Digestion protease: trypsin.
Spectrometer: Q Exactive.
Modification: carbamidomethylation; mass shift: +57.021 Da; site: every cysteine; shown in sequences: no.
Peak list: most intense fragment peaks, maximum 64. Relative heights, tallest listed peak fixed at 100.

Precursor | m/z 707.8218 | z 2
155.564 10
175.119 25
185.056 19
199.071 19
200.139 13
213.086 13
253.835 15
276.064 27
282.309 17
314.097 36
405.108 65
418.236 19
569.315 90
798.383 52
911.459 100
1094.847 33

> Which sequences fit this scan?
1) DCEVINDGHTVR (prob. 99%)

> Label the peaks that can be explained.
175.119	y1
276.064	b2
405.108	b3
569.315	y5
798.383	y7
911.459	y8

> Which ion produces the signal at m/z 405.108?
The identity of the m/z 405.108 peak is b3: the first 3 residues (DCE), charge 1+.

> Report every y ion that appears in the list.
y1, y5, y7 and y8.

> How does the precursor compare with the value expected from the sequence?
Taking 707.8226 as the calculated m/z, the error equals -1.2 ppm.

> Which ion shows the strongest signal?
At m/z 911.459: y8, corresponding to the last 8 residues (INDGHTVR), charge 1+.